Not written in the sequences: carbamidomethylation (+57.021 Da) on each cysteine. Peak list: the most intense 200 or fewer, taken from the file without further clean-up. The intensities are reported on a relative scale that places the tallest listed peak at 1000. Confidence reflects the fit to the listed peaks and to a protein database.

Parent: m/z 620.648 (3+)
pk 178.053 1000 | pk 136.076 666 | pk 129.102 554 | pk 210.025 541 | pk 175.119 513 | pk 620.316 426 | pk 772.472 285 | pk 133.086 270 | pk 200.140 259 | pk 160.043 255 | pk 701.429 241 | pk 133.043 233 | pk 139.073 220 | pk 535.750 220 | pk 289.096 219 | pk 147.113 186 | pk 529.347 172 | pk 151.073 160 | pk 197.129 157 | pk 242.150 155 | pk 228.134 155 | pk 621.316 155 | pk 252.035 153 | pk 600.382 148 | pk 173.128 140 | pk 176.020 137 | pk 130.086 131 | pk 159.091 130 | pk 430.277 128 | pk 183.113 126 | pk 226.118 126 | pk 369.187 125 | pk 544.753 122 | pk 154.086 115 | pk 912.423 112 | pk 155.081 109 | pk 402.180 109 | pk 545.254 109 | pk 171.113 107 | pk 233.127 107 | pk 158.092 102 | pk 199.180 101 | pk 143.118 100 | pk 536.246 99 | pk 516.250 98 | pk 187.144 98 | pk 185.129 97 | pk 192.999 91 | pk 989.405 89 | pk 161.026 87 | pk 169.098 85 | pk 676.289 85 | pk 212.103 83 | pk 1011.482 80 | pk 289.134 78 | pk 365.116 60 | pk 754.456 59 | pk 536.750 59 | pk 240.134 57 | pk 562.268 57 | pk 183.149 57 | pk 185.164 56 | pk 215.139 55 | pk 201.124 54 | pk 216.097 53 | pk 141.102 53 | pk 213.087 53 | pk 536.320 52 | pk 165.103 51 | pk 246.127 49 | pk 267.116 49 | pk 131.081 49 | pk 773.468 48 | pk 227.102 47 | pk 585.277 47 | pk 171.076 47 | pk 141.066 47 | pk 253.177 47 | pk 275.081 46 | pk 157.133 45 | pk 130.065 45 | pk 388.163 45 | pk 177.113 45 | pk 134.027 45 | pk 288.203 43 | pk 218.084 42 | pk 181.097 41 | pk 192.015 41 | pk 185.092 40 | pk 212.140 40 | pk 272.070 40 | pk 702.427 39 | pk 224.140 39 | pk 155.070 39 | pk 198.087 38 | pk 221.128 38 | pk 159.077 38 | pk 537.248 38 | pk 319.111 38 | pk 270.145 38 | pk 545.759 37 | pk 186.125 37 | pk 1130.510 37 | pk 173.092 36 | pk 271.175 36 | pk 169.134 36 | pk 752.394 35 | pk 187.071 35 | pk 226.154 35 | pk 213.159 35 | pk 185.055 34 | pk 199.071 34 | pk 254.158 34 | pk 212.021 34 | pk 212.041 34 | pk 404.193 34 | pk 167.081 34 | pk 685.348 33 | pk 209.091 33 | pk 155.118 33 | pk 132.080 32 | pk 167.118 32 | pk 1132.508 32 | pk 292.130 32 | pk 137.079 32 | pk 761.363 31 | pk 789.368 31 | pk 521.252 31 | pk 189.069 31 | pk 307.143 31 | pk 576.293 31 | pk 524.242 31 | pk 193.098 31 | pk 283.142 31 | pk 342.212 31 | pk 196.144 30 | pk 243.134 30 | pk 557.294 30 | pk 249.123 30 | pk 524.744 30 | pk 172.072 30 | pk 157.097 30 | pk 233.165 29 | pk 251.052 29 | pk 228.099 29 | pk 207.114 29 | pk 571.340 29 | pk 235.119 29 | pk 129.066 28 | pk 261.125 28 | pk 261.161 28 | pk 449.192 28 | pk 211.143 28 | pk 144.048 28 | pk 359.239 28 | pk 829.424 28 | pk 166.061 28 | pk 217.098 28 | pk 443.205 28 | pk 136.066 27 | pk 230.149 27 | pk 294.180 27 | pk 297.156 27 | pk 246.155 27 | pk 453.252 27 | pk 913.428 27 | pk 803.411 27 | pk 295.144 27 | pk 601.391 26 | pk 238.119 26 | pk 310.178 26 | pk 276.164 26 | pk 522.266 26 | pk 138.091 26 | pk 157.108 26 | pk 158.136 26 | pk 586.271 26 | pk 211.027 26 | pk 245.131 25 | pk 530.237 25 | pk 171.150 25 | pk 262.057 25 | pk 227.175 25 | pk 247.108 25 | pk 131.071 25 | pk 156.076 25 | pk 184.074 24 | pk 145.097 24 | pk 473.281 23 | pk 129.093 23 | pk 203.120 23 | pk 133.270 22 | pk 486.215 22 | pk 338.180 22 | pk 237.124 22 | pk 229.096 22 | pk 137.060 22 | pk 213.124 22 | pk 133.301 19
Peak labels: y(1) at 175.119; y(2) at 288.203; y(3) at 359.239; y(4) at 430.277; y(5) at 529.347; y(6) at 600.382; y(7) at 701.429; y(8) at 772.472; b(2) at 289.096; b(3) at 402.180; b(4) at 530.237; b(8) at 989.405; y(1)-H2O at 157.108; y(1)-NH3 at 158.092; y(2)-NH3 at 271.175; y(3)-NH3 at 342.212; y(8)-H2O at 754.456; b(2)-NH3 at 272.070; a(1) at 133.043; int. AVA at 242.150; y(6) isotope at 601.391; y(7) isotope at 702.427
Candidate peptides: {"CQLQEDTNVATAVAAIR": "firm"}
Formula: C76H130N24O28S | Explained intensity: 18% | Cleavages seen: 12 of 16 | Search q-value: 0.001

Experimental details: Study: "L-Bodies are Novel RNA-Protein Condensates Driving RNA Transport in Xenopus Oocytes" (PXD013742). In terms of species, the sample is from Xenopus laevis. The sample: material: oocyte lysate, cross-linked, size-exclusion void-volume fractions; time: stage II oocyte; treatment: control IgG immunoprecipitation. Proteins were digested with trypsin. Which instrument? Q Exactive.